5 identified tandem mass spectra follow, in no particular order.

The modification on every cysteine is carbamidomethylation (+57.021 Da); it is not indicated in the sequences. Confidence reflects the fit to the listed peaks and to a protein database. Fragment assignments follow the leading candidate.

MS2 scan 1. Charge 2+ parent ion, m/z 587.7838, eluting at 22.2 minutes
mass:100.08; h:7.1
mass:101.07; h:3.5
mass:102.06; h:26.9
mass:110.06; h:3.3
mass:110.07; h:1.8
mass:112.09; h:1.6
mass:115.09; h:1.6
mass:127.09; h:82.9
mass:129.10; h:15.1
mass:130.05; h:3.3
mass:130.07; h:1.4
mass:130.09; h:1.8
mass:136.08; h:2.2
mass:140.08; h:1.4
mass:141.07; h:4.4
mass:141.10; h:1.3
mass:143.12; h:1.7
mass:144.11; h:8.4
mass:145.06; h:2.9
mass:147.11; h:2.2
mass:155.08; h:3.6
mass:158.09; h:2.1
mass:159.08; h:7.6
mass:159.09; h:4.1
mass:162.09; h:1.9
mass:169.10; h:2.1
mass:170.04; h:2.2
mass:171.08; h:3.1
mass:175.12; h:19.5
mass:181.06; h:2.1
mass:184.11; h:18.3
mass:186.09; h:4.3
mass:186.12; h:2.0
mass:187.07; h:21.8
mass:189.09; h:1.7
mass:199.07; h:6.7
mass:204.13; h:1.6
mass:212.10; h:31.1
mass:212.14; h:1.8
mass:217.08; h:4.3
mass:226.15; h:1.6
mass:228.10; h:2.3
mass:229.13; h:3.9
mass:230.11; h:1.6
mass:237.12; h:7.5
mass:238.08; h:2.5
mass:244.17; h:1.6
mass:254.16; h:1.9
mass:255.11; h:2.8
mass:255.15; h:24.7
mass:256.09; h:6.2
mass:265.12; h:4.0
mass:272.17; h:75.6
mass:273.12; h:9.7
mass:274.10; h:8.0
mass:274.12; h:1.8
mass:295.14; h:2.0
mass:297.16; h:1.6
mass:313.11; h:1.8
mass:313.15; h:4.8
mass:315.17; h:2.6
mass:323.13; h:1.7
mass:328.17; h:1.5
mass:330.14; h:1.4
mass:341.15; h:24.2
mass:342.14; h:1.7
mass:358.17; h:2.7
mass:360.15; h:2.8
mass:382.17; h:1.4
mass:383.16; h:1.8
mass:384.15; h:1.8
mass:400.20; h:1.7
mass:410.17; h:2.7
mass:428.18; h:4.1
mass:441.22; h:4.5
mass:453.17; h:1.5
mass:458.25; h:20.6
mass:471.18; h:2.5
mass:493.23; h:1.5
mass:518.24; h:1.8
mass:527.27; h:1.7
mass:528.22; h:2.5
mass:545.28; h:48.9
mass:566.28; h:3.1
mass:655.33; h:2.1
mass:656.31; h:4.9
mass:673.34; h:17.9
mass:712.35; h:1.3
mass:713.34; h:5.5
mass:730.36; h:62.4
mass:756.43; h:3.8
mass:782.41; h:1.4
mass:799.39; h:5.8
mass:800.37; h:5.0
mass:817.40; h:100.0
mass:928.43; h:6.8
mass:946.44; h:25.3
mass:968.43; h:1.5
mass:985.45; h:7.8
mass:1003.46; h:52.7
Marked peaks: {"175.12": "y1", "272.17": "y2", "458.25": "y3", "545.28": "y4", "673.34": "y5", "730.36": "y6", "817.40": "y7", "946.44": "y8", "1003.46": "y9", "229.13": "b2", "358.17": "b3", "158.09": "y1-NH3", "254.16": "y2-H2O", "255.15": "y2-NH3", "441.22": "y3-NH3", "527.27": "y4-H2O", "655.33": "y5-H2O", "656.31": "y5-NH3", "328.17": "y5-H2O++", "712.35": "y6-H2O", "713.34": "y6-NH3", "799.39": "y7-H2O", "800.37": "y7-NH3", "400.20": "y7-H2O++", "928.43": "y8-H2O", "985.45": "y9-H2O", "493.23": "y9-H2O++", "212.10": "b2-NH3", "341.15": "b3-NH3", "428.18": "b4-NH3", "144.11": "a1", "145.06": "int SG", "159.08": "int GE-CO", "186.09": "int GQ", "187.07": "int GE", "189.09": "int ES-CO", "199.07": "int ES-H2O", "217.08": "int ES", "255.11": "int SGQ-H2O", "256.09": "int GES-H2O", "273.12": "int SGQ", "274.10": "int GES", "274.12": "int SW", "360.15": "int SGQS", "101.07": "immonium Q", "102.06": "immonium E", "112.09": "immonium R-NH3", "159.09": "immonium W"}
Candidate: [Carbamyl]-KGESGQSWPR (99%)

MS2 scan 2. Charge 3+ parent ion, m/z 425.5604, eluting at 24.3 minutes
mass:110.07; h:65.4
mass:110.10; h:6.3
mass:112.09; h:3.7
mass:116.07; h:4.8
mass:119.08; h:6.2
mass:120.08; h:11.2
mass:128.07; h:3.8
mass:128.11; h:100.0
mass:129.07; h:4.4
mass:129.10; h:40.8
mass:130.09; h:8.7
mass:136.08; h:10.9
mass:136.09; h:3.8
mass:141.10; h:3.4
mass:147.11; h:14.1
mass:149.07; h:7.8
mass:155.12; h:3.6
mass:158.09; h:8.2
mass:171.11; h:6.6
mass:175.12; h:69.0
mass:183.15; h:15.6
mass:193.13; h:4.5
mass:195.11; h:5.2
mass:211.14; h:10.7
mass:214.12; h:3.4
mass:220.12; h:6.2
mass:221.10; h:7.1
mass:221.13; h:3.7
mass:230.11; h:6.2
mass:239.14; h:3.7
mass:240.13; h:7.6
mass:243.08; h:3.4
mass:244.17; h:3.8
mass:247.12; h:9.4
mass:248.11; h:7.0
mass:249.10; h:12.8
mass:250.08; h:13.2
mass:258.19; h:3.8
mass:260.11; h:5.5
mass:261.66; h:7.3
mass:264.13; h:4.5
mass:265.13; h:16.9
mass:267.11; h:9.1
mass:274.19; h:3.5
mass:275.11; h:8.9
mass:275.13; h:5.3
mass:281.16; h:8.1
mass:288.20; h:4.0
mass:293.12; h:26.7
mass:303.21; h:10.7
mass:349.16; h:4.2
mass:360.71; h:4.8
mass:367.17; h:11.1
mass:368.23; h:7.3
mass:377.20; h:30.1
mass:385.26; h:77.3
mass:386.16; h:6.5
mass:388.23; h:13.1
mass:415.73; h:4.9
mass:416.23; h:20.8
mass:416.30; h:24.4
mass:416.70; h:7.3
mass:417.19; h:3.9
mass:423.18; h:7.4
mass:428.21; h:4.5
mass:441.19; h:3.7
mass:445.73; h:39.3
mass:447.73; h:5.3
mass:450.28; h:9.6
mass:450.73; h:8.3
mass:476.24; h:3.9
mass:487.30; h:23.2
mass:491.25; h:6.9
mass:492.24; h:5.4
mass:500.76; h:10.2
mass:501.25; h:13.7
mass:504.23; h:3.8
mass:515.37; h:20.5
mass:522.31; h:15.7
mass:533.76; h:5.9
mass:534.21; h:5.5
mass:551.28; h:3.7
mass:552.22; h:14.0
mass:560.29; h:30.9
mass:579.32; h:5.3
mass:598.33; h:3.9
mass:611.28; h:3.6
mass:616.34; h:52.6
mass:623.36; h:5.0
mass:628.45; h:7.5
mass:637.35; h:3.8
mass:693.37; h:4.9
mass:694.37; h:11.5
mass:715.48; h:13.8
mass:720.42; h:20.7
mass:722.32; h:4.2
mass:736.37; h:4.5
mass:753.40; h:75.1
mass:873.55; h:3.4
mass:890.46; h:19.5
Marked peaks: {"175.12": "y1", "274.19": "y2", "388.23": "y3", "487.30": "y4", "616.34": "y5", "753.40": "y6", "377.20": "y6++", "890.46": "y7", "445.73": "y7++", "560.29": "y9++", "158.09": "y1-NH3", "598.33": "y5-H2O", "736.37": "y6-NH3", "500.76": "y8-H2O++", "551.28": "y9-H2O++", "239.14": "b2-H2O", "492.24": "b8-H2O++", "128.11": "a1", "214.12": "int VN", "230.11": "int TQ", "249.10": "int HE-H2O", "267.11": "int HE", "275.13": "int HH", "349.16": "int TQH-H2O", "367.17": "int TQH", "504.23": "int TQHH", "110.07": "immonium H", "112.09": "immonium R-NH3"}
Candidate: [Acetyl]-LTQHHEVNVR (99%)

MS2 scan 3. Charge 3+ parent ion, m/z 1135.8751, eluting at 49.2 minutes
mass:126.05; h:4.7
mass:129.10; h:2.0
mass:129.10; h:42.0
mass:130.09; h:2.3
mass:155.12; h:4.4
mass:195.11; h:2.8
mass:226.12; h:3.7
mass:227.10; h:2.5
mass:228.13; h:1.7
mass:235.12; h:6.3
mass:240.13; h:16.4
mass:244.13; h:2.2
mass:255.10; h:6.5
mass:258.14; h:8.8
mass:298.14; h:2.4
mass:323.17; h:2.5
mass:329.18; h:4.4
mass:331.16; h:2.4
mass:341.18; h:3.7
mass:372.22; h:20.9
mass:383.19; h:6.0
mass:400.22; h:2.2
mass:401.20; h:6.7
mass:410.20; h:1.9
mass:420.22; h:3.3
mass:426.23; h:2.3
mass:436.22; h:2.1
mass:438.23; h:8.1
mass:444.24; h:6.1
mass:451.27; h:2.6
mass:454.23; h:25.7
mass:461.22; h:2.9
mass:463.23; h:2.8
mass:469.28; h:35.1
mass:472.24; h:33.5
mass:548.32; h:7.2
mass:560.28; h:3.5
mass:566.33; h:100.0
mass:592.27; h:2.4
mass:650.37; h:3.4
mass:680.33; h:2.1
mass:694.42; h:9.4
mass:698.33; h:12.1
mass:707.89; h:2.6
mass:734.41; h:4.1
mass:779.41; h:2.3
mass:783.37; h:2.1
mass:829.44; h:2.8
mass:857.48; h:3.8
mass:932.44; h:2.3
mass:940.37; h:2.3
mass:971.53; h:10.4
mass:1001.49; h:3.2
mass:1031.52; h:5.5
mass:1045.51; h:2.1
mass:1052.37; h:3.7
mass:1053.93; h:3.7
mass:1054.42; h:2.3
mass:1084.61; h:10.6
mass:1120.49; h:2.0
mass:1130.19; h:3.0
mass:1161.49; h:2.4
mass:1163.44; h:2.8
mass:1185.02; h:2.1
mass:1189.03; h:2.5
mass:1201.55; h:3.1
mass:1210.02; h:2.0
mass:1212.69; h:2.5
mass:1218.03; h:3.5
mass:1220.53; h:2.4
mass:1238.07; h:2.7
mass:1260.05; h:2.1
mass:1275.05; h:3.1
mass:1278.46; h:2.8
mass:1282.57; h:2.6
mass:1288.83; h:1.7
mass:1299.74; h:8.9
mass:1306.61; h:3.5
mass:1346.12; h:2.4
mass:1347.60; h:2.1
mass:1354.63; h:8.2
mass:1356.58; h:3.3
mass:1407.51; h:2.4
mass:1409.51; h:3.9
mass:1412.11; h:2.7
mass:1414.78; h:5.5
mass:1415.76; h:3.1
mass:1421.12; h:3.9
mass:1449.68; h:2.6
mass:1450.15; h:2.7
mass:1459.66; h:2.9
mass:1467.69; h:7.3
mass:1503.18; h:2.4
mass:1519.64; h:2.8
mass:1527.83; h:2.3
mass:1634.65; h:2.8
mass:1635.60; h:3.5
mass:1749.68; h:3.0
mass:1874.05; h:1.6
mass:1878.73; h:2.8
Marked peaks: {"372.22": "y3", "469.28": "y4", "566.33": "y5", "694.42": "y6", "857.48": "y7", "971.53": "y8", "1084.61": "y9", "1212.69": "y10", "1299.74": "y11", "650.37": "y11++", "1414.78": "y12", "707.89": "y12++", "1527.83": "y13", "1001.49": "y17++", "1354.63": "y23++", "1467.69": "y25++", "1503.18": "y26++", "401.20": "b3", "472.24": "b4", "698.33": "b6", "932.44": "b8", "1031.52": "b9", "1519.64": "b13", "1634.65": "b14", "1749.68": "b15", "1878.73": "b16", "1053.93": "b18++", "1161.49": "b20++", "1218.03": "b21++", "1275.05": "b22++", "1356.58": "b23++", "129.10": "y1-H2O", "130.09": "y1-NH3", "258.14": "y2-NH3", "451.27": "y4-H2O", "1346.12": "y23-NH3++", "255.10": "b2-H2O", "383.19": "b3-H2O", "454.23": "b4-H2O", "680.33": "b6-H2O", "1347.60": "b23-H2O++", "1412.11": "b24-NH3++", "444.24": "a4", "1130.19": "parent-NH3+++", "195.11": "int PP", "226.12": "int PQ", "227.10": "int PE", "228.13": "int LN", "235.12": "int PH", "298.14": "int APE", "323.17": "int PPQ", "329.18": "int EKA", "331.16": "int DSK", "420.22": "int PPPQ", "426.23": "int EKAP", "461.22": "int PEPH", "463.23": "int EPHV", "560.28": "int PEPHV", "592.27": "int PHVEE"}
Candidate: [Acetyl]-TEKAPEPHVEEDDDDELDSKLNYKPPPQK (99%)

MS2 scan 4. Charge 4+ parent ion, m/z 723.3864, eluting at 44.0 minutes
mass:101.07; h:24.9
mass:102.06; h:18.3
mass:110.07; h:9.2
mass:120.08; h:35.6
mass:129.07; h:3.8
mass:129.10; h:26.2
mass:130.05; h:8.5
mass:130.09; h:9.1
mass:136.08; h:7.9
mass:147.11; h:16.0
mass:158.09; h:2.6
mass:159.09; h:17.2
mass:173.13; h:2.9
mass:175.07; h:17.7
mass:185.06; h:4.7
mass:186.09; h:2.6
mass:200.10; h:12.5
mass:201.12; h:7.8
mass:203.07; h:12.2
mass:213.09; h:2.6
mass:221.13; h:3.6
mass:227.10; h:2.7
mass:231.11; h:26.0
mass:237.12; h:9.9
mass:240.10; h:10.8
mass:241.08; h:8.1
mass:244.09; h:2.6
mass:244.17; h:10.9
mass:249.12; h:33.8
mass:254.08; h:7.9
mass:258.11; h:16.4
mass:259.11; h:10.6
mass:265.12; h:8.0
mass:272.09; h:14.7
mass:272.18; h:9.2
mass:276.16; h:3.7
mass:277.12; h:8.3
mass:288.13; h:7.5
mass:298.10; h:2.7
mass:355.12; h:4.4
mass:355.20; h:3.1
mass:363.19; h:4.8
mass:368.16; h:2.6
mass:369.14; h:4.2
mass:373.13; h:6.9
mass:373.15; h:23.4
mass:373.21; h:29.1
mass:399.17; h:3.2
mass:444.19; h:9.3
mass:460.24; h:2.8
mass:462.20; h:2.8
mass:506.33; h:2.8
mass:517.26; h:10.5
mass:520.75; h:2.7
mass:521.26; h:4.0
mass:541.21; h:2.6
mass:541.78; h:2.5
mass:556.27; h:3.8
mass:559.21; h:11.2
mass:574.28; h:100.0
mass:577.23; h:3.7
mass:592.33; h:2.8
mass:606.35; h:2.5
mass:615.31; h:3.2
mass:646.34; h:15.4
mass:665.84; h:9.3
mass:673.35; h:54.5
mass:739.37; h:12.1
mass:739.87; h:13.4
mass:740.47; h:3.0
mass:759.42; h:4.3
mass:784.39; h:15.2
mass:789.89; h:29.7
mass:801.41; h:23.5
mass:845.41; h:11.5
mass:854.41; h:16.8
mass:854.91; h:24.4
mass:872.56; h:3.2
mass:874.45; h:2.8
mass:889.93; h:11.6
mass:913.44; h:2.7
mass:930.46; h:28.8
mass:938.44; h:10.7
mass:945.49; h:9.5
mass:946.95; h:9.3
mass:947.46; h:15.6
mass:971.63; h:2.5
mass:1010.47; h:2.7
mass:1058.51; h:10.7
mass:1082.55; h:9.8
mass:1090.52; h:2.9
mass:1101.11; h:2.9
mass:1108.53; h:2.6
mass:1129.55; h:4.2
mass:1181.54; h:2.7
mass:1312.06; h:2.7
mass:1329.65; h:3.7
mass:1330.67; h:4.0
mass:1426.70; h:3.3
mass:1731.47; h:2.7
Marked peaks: {"147.11": "y1", "276.16": "y2", "373.21": "y3", "460.24": "y4", "517.26": "y5", "574.28": "y6", "673.35": "y7", "801.41": "y8", "930.46": "y9", "1058.51": "y10", "1129.55": "y11", "1101.11": "y21++", "203.07": "b2", "577.23": "b5", "1108.53": "b10", "129.10": "y1-H2O", "130.09": "y1-NH3", "355.20": "y3-H2O", "556.27": "y6-H2O", "784.39": "y8-NH3", "520.75": "y10-H2O++", "185.06": "b2-H2O", "272.09": "b3-H2O", "559.21": "b5-H2O", "1090.52": "b10-H2O", "175.07": "a2", "173.13": "int LS-CO", "200.10": "int AQ", "201.12": "int LS", "227.10": "int PE", "240.10": "int QE-H2O", "258.11": "int QE", "288.13": "int TW", "462.20": "int SSTW", "101.07": "immonium Q", "102.06": "immonium E", "120.08": "immonium F", "159.09": "immonium W"}
Candidate: DSSTWLTAFVLKVLSLAQEQVGGSPEK (99%)

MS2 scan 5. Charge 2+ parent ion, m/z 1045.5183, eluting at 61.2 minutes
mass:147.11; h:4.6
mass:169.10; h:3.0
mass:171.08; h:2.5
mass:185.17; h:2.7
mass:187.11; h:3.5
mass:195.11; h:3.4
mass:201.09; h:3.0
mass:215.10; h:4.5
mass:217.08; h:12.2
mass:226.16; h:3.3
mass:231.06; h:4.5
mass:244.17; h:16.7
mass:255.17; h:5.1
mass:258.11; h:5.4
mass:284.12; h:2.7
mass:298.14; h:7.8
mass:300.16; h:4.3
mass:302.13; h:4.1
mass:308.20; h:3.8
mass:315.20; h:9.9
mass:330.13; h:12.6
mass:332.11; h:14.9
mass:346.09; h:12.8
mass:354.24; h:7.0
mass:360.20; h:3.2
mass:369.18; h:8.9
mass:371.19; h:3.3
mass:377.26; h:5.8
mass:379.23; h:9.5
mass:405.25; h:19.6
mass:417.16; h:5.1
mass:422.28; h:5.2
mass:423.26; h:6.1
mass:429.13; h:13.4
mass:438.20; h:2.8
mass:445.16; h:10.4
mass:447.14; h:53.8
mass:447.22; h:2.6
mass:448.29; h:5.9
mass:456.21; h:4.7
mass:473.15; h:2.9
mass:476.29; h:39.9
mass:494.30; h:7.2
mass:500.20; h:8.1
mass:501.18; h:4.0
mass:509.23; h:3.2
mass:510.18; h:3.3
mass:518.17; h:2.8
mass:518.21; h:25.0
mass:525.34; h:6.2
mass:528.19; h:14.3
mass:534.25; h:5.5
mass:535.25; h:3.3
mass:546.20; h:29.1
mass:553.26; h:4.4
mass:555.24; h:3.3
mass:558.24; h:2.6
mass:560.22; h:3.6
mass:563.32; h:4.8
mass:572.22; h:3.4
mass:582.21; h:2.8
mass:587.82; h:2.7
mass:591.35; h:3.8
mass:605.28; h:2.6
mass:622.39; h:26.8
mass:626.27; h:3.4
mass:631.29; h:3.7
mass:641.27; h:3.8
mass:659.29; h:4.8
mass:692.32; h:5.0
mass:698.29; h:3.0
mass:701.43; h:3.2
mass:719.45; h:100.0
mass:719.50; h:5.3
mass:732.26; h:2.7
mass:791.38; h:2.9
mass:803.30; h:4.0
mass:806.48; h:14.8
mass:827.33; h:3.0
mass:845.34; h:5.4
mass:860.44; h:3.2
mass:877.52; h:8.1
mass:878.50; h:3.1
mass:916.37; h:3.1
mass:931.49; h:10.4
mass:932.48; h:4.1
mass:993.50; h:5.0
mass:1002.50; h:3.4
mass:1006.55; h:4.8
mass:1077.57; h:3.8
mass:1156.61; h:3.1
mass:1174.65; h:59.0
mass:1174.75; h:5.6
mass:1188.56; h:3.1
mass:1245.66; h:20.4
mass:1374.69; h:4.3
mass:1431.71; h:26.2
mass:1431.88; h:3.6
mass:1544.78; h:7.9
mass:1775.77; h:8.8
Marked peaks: {"147.11": "y1", "244.17": "y2", "315.20": "y3", "525.34": "y5", "622.39": "y6", "719.45": "y7", "806.48": "y8", "877.52": "y9", "1006.55": "y10", "1174.65": "y12", "587.82": "y12++", "217.08": "b2", "332.11": "b3", "447.14": "b4", "546.20": "b5", "659.29": "b6", "226.16": "y2-H2O", "429.13": "b4-H2O", "528.19": "b5-H2O", "641.27": "b6-H2O", "698.29": "b7-H2O", "518.21": "a5", "631.29": "a6", "169.10": "int AP", "187.11": "int DV-CO", "195.11": "int PP", "201.09": "int Q[Deamidated]A", "215.10": "int DV", "231.06": "int DD", "258.11": "int GQ[Deamidated]A", "298.14": "int Q[Deamidated]AP", "300.16": "int IGQ[Deamidated]", "308.20": "int PPI", "330.13": "int DDV", "346.09": "int DDD", "369.18": "int Q[Deamidated]APA", "371.19": "int IGQ[Deamidated]A", "379.23": "int PPIA", "405.25": "int PPPI", "445.16": "int DDDV", "456.21": "int PAEAS", "476.29": "int PPPIA", "553.26": "int PAEASP"}
Candidate: TDDDVIGQ[Deamidated]APAEASPPPIAPK (99%)

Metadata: The sample was prepared from Homo sapiens. The protein sample was treated with trypsin for digestion. Fragmented using HCD.